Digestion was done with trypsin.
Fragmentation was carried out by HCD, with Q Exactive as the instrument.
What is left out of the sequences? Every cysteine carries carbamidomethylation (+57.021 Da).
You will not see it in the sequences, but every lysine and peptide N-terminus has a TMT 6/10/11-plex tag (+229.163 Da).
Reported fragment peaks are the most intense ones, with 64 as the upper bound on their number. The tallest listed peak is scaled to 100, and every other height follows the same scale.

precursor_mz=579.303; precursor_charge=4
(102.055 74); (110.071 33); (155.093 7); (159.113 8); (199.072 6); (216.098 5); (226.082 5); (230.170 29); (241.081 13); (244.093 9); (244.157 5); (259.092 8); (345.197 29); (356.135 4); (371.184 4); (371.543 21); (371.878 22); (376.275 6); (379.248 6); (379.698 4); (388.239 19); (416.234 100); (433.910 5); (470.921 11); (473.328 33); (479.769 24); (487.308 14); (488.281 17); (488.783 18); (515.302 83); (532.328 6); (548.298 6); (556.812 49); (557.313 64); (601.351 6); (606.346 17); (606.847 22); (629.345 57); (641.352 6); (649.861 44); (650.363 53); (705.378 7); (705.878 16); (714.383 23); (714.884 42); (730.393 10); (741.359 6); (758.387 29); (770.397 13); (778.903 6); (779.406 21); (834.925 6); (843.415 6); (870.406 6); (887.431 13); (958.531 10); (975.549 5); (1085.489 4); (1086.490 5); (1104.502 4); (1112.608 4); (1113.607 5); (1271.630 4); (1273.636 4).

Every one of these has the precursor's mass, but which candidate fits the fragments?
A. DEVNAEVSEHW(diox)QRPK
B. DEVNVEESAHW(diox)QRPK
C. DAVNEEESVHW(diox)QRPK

(C)

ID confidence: 90%
Explained peaks: 102.055 = E immonium | 110.071 = H immonium | 216.098 = internal NE-28 | 226.082 = internal NE-18 | 230.170 = intact tag | 241.081 = internal EE-18 | 244.093 = internal NE | 259.092 = internal EE | 345.197 = b1 | 356.135 = internal HW(diox) | 371.543 = y6^3 | 371.878 = y6^3 iso1 | 376.275 = y1 | 379.248 = y4^2 | 388.239 = a2 | 416.234 = b2 | 473.328 = y2 | 479.769 = y5-17^2 | 487.308 = a3 | 488.281 = y5^2 | 488.783 = y5^2 iso1 | 515.302 = b3 | 548.298 = y6-17^2 | 556.812 = y6^2 | 557.313 = y6^2 iso1 | 601.351 = a4 | 606.346 = y7^2 | 606.847 = y7^2 iso1 | 629.345 = b4 | 641.352 = y8-17^2 | 649.861 = y8^2 | 650.363 = y8^2 iso1 | 705.378 = y9-18^2 | 714.383 = y9^2 | 730.393 = a5 | 741.359 = b5-17 | 758.387 = b5 | 770.397 = y10-17^2 | 778.903 = y10^2 | 870.406 = b6-17 | 887.431 = b6 | 958.531 = y5-17 | 975.549 = y5 | 1085.489 = b8-18 | 1086.490 = b8-18 iso1 | 1112.608 = y6 | 1113.607 = y6 iso1